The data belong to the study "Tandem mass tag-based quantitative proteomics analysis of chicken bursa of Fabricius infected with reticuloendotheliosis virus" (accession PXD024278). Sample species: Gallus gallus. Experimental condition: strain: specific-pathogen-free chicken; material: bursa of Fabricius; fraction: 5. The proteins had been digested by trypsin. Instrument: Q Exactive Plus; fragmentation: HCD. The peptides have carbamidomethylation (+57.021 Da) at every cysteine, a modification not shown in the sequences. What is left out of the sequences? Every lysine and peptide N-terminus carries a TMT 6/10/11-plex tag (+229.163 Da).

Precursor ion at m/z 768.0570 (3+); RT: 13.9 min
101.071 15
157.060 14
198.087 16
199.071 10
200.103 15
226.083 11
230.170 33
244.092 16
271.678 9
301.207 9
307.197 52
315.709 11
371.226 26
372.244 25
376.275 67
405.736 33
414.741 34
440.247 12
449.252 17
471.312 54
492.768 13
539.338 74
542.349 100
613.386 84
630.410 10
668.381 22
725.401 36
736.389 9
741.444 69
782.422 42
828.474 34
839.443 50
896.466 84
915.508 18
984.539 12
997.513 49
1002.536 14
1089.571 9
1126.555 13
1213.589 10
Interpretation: AAVAAQSSSSSETGGGGEYK
ID confidence: high
Alternatives: none
Chemical formula: C90[13C]8H158N24[15N]2O37
Precursor error: +0.1 ppm
Matched intensity: 77%
Backbone bonds with an ion: 19 of 19
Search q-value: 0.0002
Precursor neutral mass: 2301.149 Da
Residues whose order the peaks leave open: none
Annotation: 376.275: y1 +K, 539.338: y2 +Y, 668.381: y3 +E, 725.401: y4 +G, 782.422: y5 +G, 839.443: y6 +G, 896.466: y7 +G, 997.513: y8 +T, 1126.555: y9 +E, 1213.589: y10 +S, 301.207: b1 +A, 372.244: b2 +A, 471.312: b3 +V, 542.349: b4 +A, 613.386: b5 +A, 741.444: b6 +Q, 828.474: b7 +S, 915.508: b8 +S, 1002.536: b9 +S, 1089.571: b10 +S, 200.103: internal AQ, 226.083: internal GGE-H2O, 244.092: internal GGE, 101.071: immonium Q, 230.170: whole tag